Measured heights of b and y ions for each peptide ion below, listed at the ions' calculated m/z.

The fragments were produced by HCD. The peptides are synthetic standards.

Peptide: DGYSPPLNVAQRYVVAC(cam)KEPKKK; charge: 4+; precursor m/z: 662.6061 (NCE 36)
147.113	159	y1
173.056	79	b2
275.208	111	y2
336.119	254	b3
423.151	143	b4
494.784	16	y8^2
500.355	222	y4
544.318	16	y9^2
629.398	48	y5
677.723	32	y17^3
710.073	270	y18^3
742.424	999	y19^3
771.435	111	y20^3
817.464	16	y13^2
852.983	63	y14^2
902.517	32	y15^2
917.524	16	y7
959.538	95	y16^2
988.561	32	y8
1016.080	63	y17^2
1064.607	285	y18^2
1087.629	16	y9

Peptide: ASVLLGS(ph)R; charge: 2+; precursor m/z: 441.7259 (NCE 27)
159.076	290	b2
175.119	290	y1
256.615	20	y4^2
258.145	400	b3
313.157	130	y5^2
342.117	20	y2
362.691	70	y6^2
371.229	300	b4
399.139	250	y3
484.313	40	b5
512.223	859	y4
625.307	999	y5
724.375	280	y6
811.407	70	y7

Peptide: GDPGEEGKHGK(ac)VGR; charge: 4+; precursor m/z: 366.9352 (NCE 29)
173.056	350	b2
175.119	90	y1
232.140	260	y2
251.161	20	y4^2
279.672	30	y5^2
294.175	150	y8^3
331.209	230	y3
348.201	470	y6^2
399.211	180	y11^3
412.248	30	y7^2
431.562	619	y12^3
440.759	320	y8^2
501.314	100	y4
505.281	250	y9^2
558.336	649	y5
569.802	100	y10^2
598.313	999	y11^2
695.395	509	y6
880.511	20	y8

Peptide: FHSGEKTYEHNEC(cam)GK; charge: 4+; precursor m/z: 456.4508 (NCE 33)
147.113	340	y1
204.134	330	y2
285.135	999	b2
364.165	639	y3
372.167	170	b3
372.658	320	y6^2
429.188	80	b4
437.180	150	y7^2
444.199	80	b11^3
484.546	110	y12^3
493.208	230	y4
513.556	430	y13^3
518.711	470	y8^2
558.231	170	b5
559.242	440	y14^3
569.235	380	y9^2
607.250	509	y5
633.283	100	y10^2
686.326	80	b6
726.315	90	y12^2
744.309	270	y6
769.831	80	y13^2
873.352	170	y7
1036.415	90	y8
1137.463	80	y9

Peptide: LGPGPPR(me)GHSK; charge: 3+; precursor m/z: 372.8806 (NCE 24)
147.113	10	y1
171.113	110	b2
234.145	30	y2
396.727	170	y7^2
425.238	230	y8^2
473.764	689	y9^2
502.275	999	y10^2
695.395	10	y6
792.448	20	y7
849.469	30	y8

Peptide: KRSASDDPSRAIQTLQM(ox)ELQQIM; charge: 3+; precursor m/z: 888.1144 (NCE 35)
150.058	270	y1
263.142	250	y2
391.201	40	y3
550.776	50	b10^2
586.294	110	b11^2
642.836	220	b12^2
645.331	330	b6
706.866	360	b13^2
757.390	210	b14^2
760.358	999	b7
813.932	629	b15^2
877.961	759	b16^2
951.479	160	b17^2
951.992	150	y16^2
1016.000	420	b18^2
1072.542	370	b19^2
1136.571	250	b20^2
1200.600	110	b21^2

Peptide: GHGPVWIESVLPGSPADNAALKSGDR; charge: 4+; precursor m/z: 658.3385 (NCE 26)
175.119	20	y1
374.200	10	b7^2
434.199	20	y4
438.722	20	b8^2
482.238	40	b9^2
485.911	220	y15^3
523.606	50	y16^3
523.765	20	y10^2
531.772	40	b10^2
562.294	20	y5
588.314	30	b11^2
607.810	100	y12^2
634.310	30	b6
651.326	50	y13^2
679.837	70	y14^2
728.363	999	y15^2
746.416	10	y7
747.394	30	b7
784.905	120	y16^2
876.436	20	b8
931.496	20	y9
963.468	30	b9
1046.522	10	y10
1062.537	100	b10
1175.621	50	b11
1214.612	20	y12

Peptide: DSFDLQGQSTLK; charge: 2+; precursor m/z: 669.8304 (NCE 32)
147.113	110	y1
203.066	280	b2
260.197	100	y2
350.135	160	b3
361.245	100	y3
437.753	30	y8^2
448.277	250	y4
465.162	400	b4
568.801	10	y10^2
576.335	70	y5
578.246	80	b5
633.357	999	y6
706.304	20	b6
761.415	539	y7
763.326	10	b7
874.499	410	y8
989.526	490	y9
1136.595	70	y10

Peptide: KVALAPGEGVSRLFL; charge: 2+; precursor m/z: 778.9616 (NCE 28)
228.171	50	b2
279.170	10	y2
299.208	60	b3
412.292	110	b4
483.329	400	b5
537.801	80	y10^2
573.319	20	y11^2
583.338	20	b12^2
635.388	10	y5
639.880	40	b13^2
713.414	70	b14^2
766.446	30	b8
791.477	70	y7
920.520	10	y8
977.541	40	y9
1074.594	999	y10
1145.631	270	y11
1258.715	70	y12
1329.753	140	y13
1428.821	20	y14